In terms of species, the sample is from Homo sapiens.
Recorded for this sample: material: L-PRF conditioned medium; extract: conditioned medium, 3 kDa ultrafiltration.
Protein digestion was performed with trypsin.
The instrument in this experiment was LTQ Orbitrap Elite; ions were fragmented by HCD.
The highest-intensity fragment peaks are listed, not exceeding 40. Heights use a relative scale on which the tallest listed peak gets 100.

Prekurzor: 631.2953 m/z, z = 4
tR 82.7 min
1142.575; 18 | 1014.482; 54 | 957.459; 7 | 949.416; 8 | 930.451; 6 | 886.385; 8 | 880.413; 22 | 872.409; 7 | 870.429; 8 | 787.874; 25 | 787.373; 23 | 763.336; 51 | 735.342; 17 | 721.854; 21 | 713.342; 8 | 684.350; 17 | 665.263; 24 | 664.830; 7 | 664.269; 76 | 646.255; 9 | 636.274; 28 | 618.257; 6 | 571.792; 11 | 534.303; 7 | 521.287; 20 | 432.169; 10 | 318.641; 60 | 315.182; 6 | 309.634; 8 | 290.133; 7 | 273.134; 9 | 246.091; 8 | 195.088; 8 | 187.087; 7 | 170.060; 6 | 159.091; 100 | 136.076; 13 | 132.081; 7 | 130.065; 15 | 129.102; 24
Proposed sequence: HGT[Dehydrated]DDGVVWMNWKGSWYSMRK (35%); HGTD[Dehydrated]DGVVWMNWKGSWYSMRK (25%); HGTDD[Dehydrated]GVVWMNWKGSWYSMRK (25%)
The site of the modification is ambiguous.
Source protein: Fibrinogen beta chain (FGB, P02675); Location: 459-479; Organism: Homo sapiens
Interpreted peaks (top candidate): 129.10 (y1-H2O), 136.08 (immonium Y), 159.09 (immonium W), 195.09 (b2), 246.09 (internal-MN), 315.18 (internal-WK), 432.17 (internal-WMN), 521.29 (y4), 571.79 (y9 2+), 636.27 (a7), 646.26 (b7-H2O), 664.27 (b7), 664.83 (y10 2+), 684.35 (y5), 713.34 (y11-NH3 2+), 721.85 (y11 2+), 735.34 (a8), 763.34 (b8), 787.37 (y12 2+), 787.87 (y12 2+ iso1), 870.43 (y6), 880.41 (y13 2+), 949.42 (b9), 957.46 (y7), 1014.48 (y8), 1142.58 (y9)